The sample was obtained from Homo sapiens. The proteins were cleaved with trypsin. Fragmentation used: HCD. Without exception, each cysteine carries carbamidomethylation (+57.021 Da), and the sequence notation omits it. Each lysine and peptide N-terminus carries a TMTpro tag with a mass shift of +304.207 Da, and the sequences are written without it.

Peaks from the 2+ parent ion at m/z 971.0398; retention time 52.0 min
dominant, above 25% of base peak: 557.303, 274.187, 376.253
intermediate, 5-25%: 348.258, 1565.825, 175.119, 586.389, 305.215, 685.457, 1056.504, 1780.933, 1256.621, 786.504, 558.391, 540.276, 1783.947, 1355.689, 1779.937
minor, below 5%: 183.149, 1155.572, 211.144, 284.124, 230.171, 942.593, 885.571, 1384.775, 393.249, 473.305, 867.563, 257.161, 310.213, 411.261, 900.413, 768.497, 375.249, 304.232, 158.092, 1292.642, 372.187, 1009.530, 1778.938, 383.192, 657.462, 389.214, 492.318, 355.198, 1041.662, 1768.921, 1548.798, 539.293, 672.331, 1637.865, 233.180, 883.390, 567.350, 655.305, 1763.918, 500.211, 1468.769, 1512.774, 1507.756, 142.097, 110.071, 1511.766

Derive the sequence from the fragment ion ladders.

Precursor record: m/z 971.0398 | charge 2+ | neutral mass 1940.065 Da.

y series read C-terminus first; origin at water plus a proton (19.018):
y1 175.119: +156.101 = R
y2 274.187: +99.068 = V
y3 389.214: +115.027 = D
y5 557.303: +168.089 = perhaps A + P (order unknown)
y6 672.331: +115.028 = D
y8 900.413: +228.082 = perhaps M + P, or N + N (order unknown)
y? 1056.504: +156.091 = perhaps R, or G + V (order unknown)
y? 1155.572: +99.068 = V
y? 1256.621: +101.049 = T
y? 1355.689: +99.068 = V
y? 1468.769: +113.080 = L/I
y? 1565.825: +97.056 = P
Interval from the last y ion to the full peptide (MH+): 375.25 = A with the terminal +304.21

Reading the b ions from the N-terminus, with a proton (1.007) as the start:
b1 376.253: +375.246 = A with the terminal +304.21
b2 473.305: +97.052 = P
b3 586.389: +113.084 = L/I
b4 685.457: +99.068 = V
b5 786.504: +101.047 = T
b6 885.571: +99.067 = V
b7 942.593: +57.022 = G
b8 1041.662: +99.069 = V
b? 1384.775: +343.113 = a gap that this step does not resolve

Together the steps give APLVTVGV[228.082]D[168.089]DVR, with each open stretch written as its mass. Any L could be I.

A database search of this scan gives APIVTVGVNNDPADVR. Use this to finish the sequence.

228.082 = NN (calculated 228.086)
168.089 = PA (calculated 168.090)
Whole peptide: calculated 1940.065 Da, measured 1940.065.

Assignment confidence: 99%
Explained peaks:
- 175.119: y1
- 274.187: y2
- 389.214: y3
- 557.303: y5
- 672.331: y6
- 900.413: y8
- 1056.504: y10
- 1155.572: y11
- 1256.621: y12
- 1355.689: y13
- 1468.769: y14
- 1565.825: y15
- 376.253: b1
- 473.305: b2
- 586.389: b3
- 685.457: b4
- 786.504: b5
- 885.571: b6
- 942.593: b7
- 1041.662: b8
- 1384.775: b11
- 158.092: y1-NH3
- 257.161: y2-NH3
- 372.187: y3-NH3
- 539.293: y5-H2O
- 540.276: y5-NH3
- 655.305: y6-NH3
- 883.390: y8-NH3
- 1548.798: y15-NH3
- 768.497: b5-H2O
- 867.563: b6-H2O
- 348.258: a1
- 558.391: a3
- 657.462: a4
- 183.149: PI-CO internal
- 211.144: PI internal
- 284.124: DPA internal
- 310.213: PIV internal
- 383.192: PADV internal
- 411.261: PIVT internal
- 567.350: PIVTVG internal
- 305.215: intact tag